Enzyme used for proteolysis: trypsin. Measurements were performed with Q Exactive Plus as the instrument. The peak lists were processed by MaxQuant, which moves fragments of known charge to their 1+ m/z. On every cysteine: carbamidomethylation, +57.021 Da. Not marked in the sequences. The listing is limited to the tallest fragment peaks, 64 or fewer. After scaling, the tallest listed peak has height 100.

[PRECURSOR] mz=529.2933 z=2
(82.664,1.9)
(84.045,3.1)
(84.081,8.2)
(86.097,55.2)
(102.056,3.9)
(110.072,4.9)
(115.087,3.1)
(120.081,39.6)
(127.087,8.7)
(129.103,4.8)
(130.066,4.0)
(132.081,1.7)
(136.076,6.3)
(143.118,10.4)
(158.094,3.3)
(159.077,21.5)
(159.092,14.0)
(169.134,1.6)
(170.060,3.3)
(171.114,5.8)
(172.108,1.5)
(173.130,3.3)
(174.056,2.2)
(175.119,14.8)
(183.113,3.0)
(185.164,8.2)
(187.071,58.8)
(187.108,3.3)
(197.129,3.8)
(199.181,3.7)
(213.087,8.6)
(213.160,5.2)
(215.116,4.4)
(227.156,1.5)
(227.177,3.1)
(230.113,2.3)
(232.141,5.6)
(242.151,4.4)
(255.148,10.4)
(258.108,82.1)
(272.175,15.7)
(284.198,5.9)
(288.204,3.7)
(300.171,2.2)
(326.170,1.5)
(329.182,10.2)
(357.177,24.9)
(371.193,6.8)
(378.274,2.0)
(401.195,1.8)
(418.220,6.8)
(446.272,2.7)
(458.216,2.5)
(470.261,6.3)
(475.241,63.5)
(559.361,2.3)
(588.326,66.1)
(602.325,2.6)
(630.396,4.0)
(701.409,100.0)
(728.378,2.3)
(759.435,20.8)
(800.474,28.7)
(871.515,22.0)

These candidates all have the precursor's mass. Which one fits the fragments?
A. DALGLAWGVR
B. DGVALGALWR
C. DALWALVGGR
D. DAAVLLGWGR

Best fit: D
b and y ions with a match: 7 for A, 1 for B, 4 for C and 12 for D.

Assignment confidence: 0.99
Fragment ions: 701.409: y6, 258.108: b3, 588.326: y5, 475.241: y4, 187.071: b2, 86.097: immonium L/I, 800.474: y7, 357.177: b4, 871.515: y8, 159.077: a2, 175.119: y1, 159.092: immonium W, 143.118: internal-AV-CO, 329.182: a4, 185.164: internal-VL-CO, 418.220: y3, 470.261: b5, 284.198: internal-AVL, 171.114: internal-AV, 232.141: y2, 213.160: internal-VL, 242.151: internal-AAV, 215.116: y2-NH3, 199.181: internal-LL-CO, 158.094: y1-NH3, 227.177: internal-LL, 458.216: y4-NH3, 230.113: a3, 401.195: y3-NH3